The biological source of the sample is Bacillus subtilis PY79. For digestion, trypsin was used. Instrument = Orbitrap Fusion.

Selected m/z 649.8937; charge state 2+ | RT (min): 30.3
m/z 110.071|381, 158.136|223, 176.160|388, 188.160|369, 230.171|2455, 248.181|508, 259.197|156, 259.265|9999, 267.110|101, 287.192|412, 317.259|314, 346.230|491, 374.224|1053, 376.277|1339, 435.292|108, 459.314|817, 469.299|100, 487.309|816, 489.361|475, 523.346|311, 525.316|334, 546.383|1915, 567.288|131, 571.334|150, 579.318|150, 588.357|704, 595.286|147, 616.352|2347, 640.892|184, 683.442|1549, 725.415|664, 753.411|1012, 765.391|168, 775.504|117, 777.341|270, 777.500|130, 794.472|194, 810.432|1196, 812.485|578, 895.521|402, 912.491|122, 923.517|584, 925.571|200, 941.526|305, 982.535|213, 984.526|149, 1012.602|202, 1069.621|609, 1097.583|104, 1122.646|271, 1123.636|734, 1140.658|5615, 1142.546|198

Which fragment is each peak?
376.277: y1 +K(tmt), 489.361: y2 +L, 546.383: y3 +G, 683.442: y4 +H, 812.485: y5 +E, 925.571: y6 +I, 1012.602: y7 +S, 287.192: b1 +(tmt)-G, 374.224: b2 +S, 487.309: b3 +I, 616.352: b4 +E, 753.411: b5 +H, 810.432: b6 +G, 923.517: b7 +L, 794.472: y5-H2O, 469.299: b3-H2O, 259.197: a1, 346.230: a2, 459.314: a3, 588.357: a4, 725.415: a5, 895.521: a7, 640.892: precursor-H2O++, 110.071: imm. H, 230.171: cleaved tag

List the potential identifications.
(tmt)-GSIEHGLK(tmt) 99%

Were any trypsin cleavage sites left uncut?
No, none.

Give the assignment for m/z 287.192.
m/z 287.192 is b1: the first residue (G), charge 1+.

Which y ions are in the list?
y1, y2, y3, y4, y5, y6 and y7.